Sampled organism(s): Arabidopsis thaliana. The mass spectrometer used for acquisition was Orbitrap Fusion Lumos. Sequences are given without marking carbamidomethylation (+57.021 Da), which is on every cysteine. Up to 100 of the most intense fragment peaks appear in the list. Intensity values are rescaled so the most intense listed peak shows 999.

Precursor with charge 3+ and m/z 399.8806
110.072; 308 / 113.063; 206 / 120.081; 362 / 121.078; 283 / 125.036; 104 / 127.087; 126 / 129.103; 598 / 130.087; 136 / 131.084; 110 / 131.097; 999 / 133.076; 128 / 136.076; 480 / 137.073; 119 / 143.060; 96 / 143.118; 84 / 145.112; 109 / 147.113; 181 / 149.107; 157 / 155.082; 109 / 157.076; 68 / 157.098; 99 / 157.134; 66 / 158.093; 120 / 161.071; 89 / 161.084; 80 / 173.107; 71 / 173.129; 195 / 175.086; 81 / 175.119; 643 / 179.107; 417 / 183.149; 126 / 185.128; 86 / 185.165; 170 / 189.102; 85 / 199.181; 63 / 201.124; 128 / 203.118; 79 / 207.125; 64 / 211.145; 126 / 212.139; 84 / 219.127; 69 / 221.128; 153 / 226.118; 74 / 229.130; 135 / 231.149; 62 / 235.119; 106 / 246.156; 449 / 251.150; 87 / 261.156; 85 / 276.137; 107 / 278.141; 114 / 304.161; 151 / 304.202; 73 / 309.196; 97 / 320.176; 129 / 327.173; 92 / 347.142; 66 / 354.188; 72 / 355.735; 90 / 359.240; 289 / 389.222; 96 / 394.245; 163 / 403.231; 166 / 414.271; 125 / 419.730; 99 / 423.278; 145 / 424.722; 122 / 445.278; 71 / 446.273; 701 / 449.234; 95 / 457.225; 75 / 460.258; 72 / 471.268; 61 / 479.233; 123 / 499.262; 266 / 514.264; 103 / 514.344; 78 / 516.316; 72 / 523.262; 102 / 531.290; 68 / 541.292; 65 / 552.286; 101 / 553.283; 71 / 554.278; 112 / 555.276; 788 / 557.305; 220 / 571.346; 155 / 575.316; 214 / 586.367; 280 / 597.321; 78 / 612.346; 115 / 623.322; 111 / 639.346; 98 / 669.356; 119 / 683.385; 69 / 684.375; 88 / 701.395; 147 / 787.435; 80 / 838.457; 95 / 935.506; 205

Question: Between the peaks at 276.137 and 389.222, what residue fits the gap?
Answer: gap=113.085; residue=leucine or isoleucine (L/I); residue mass=113.084

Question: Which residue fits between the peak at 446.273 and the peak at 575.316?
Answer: With a residue mass of 129.043, glutamate (E) matches the gap of 129.043.

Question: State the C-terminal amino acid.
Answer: Arginine, symbol R.

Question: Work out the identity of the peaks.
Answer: 175.119 = y1 +R | 246.156 = y2 +A | 359.240 = y3 +L | 446.273 = y4 +S | 575.316 = y5 +E | 276.137 = b2 +M[+15.9949]K | 389.222 = b3 +L | 552.286 = b4 +Y | 623.322 = b5 +A | 158.093 = y1-NH3 | 229.130 = y2-NH3 | 557.305 = y5-H2O | 212.139 = b2-CH4SO | 136.076 = Imm-Y | 553.283 = b4 M+1

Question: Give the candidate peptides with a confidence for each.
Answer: M[+15.9949]KLYAESLAR - 99%

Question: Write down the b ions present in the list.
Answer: b2, b3, b4 and b5.

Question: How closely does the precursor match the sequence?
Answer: The calculated m/z is 399.8814, so the error is -2.0 ppm.